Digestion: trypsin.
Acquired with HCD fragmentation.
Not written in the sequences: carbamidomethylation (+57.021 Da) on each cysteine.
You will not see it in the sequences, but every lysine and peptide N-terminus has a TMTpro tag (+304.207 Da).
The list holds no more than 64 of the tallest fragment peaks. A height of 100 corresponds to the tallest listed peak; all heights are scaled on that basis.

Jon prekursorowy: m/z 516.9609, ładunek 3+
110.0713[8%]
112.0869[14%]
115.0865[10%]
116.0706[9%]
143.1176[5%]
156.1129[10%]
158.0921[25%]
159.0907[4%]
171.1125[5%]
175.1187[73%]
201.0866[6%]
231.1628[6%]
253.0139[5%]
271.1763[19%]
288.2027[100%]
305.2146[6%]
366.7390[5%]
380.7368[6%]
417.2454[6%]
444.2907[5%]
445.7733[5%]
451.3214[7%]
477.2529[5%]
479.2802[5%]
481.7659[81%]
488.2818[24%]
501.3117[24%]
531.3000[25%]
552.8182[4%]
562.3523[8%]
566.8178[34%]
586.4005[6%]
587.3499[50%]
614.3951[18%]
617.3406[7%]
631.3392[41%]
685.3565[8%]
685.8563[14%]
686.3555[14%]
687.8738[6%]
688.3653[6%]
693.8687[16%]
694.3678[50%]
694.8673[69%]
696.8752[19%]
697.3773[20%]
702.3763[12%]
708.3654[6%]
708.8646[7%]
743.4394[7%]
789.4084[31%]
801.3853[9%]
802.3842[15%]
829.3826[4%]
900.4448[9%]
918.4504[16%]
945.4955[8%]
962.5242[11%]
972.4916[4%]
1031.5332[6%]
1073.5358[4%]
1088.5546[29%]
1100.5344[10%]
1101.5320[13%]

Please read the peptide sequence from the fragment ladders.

The precursor ion (m/z 516.9609, charge 3+) has a neutral mass of 1547.861 Da.

The y ions, taken from the C-terminus, build up from water plus a proton (19.018):
y1 175.1187: +156.1009 = R
y2 288.2027: +113.0840 = L/I
y3 417.2454: +129.0427 = E
y4 488.2818: +71.0364 = A
y5 587.3499: +99.0681 = V
y6 702.3763: +115.0264 = D
y7 789.4084: +87.0321 = S
y8 918.4504: +129.0420 = E
y9 1031.5332: +113.0828 = L/I
y10 1088.5546: +57.0214 = G
What is left from the last y ion to MH+: 460.31 = R with the terminal +304.21

The matched peptide reads RGLESDVAELR and has a calculated mass of 1547.859 Da. The steps do not tell L from I, so the letters chosen there are not shown by the ladders.

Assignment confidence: near certain
What each peak is: immonium R-NH3 at 112.09 | int GL-CO at 143.12 | y1-NH3 at 158.09 | int GL at 171.11 | y1 at 175.12 | int AE at 201.09 | b1 2+ at 231.16 | y2-NH3 at 271.18 | y2 at 288.20 | cleaved tag at 305.21 | b4 2+ at 380.74 | y3 at 417.25 | b6 2+ at 481.77 | y4 at 488.28 | b2-NH3 at 501.31 | b7 2+ at 531.30 | b8 2+ at 566.82 | y5 at 587.35 | b3-NH3 at 614.40 | b9 2+ at 631.34 | y6-NH3 at 685.36 | b10 2+ at 687.87 | y6 at 702.38 | b4-NH3 at 743.44 | y7 at 789.41 | y8-H2O at 900.44 | y8 at 918.45 | b6-NH3 at 945.50 | b6 at 962.52 | y9 at 1031.53 | y10 at 1088.55